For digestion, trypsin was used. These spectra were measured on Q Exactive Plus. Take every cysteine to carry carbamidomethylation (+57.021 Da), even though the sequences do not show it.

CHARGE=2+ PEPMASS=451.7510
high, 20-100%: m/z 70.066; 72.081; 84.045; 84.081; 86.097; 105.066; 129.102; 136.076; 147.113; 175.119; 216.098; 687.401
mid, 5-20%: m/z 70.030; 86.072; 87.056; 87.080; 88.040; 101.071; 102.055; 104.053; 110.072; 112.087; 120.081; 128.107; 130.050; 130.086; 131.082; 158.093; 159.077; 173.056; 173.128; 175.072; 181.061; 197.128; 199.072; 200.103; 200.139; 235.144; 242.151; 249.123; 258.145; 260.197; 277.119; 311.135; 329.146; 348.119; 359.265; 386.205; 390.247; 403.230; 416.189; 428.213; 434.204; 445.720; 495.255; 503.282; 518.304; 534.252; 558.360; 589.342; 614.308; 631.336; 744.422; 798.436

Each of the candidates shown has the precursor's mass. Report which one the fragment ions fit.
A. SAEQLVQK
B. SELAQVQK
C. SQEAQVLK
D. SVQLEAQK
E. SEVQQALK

C. How many b and y ions does each candidate match? 3 for A, 1 for B, 6 for C, 1 for D and 2 for E.

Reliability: near certain, 98%
Peak identities: {"y1": 147.11, "y2": 260.20, "y3": 359.27, "y5": 558.36, "y6": 687.40, "b2": 216.10, "y1-H2O": 129.10, "y1-NH3": 130.09, "y7-NH3": 798.44, "b2-NH3": 199.07, "int. QEA-H2O": 311.14, "int. QEA": 329.15, "int. EAQV": 428.21, "Imm-V": 72.08, "Imm-E-H2O": 84.05, "Imm-K-NH3": 84.08, "Imm-L/I": 86.10, "Imm-Q": 101.07, "Imm-E": 102.06}